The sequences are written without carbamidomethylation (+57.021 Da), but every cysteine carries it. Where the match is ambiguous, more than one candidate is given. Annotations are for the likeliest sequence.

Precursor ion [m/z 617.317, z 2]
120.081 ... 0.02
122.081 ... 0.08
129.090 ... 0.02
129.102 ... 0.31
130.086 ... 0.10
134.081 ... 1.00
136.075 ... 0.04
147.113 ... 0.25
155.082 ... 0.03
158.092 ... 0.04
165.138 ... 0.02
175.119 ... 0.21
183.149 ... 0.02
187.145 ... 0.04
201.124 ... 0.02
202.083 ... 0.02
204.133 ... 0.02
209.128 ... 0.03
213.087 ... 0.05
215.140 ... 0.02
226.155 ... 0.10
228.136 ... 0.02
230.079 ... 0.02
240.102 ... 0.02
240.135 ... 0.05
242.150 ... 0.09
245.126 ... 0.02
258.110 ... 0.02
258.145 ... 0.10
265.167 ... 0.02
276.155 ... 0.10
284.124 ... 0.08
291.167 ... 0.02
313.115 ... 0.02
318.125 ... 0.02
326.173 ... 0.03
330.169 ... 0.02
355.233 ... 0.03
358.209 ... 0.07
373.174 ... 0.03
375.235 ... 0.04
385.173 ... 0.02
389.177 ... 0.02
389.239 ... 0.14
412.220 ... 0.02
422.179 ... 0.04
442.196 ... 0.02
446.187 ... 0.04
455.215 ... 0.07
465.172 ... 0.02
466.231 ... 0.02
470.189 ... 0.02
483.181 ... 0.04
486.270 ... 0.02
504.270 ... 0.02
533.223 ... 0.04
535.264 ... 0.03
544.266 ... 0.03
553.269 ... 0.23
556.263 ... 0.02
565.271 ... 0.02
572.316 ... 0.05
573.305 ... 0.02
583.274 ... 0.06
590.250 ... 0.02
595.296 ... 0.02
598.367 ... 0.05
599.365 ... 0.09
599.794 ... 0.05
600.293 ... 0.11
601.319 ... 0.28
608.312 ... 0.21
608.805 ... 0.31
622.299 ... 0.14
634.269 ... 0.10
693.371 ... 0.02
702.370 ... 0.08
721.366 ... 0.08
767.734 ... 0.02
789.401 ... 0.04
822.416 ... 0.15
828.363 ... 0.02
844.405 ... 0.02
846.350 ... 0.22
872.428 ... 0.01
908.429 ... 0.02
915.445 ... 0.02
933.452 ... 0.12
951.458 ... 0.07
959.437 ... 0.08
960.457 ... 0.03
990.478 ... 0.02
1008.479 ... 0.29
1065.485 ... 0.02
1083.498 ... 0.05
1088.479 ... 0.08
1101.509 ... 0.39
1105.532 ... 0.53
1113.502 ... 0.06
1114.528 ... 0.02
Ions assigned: 175.12 y1, 422.18 y3, 535.26 y4, 622.30 y5, 721.37 y6, 822.42 y7, 951.46 y8, 1008.48 y9, 1105.53 y10, 553.27 y10++, 226.16 b2, 412.22 b4, 158.09 y1-NH3, 318.13 y2-NH3, 933.45 y8-H2O, 544.27 y10-H2O++, 209.13 b2-NH3, 265.17 b3-H2O, 608.31 precursor-H2O++, 608.81 precursor-NH3++, 284.12 int PGE, 330.17 int ETV, 385.17 int PGET
Peptide: KPGETVSLSCR
Estimated confidence: confident
Cleavages seen: 9 of 10
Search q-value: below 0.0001
Order taken from the database: S9-C10

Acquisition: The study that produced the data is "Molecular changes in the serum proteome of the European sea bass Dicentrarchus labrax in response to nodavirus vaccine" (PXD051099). Sample organism: Dicentrarchus labrax. Sample details: material: blood serum. Proteolysis: trypsin. Mass spectrometer: Orbitrap Exploris 480.